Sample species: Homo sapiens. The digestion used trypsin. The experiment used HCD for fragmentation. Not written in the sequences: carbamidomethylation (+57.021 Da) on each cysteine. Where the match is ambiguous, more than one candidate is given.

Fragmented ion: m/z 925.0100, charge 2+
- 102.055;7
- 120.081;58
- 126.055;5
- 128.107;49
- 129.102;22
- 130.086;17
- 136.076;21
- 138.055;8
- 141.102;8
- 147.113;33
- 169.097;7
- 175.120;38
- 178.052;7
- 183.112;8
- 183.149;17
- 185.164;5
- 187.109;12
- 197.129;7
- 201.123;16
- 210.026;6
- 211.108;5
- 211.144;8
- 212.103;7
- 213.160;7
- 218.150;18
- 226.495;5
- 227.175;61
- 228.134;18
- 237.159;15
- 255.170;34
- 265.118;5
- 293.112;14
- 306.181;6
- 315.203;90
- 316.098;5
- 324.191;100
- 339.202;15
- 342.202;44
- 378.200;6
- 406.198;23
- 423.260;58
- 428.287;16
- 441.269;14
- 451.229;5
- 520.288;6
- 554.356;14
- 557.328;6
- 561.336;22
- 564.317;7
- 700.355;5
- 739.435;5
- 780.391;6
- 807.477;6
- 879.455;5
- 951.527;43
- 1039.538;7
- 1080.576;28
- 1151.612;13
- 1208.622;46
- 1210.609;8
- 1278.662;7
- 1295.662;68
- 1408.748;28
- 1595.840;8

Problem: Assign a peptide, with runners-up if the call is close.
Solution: (ac)-LVSVLSGAEGSFVSSLVR [near certain]

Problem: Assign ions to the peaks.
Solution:
- 102.06: imm E
- 120.08: imm F
- 128.11: a1
- 169.10: VS-H2O internal
- 175.12: y1
- 183.11: LS-H2O internal
- 185.16: VL-CO internal
- 187.11: VS internal
- 201.12: LS internal
- 213.16: VL internal
- 227.18: a2
- 237.16: b2-H2O
- 255.17: b2
- 324.19: b3-H2O
- 342.20: b3
- 423.26: b4-H2O
- 441.27: b4
- 554.36: b5
- 561.34: y5
- 807.48: y7
- 951.53: y9
- 1080.58: y10
- 1151.61: y11
- 1208.62: y12
- 1295.66: y13
- 1408.75: y14

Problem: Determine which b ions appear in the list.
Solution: b2, b3, b4 and b5.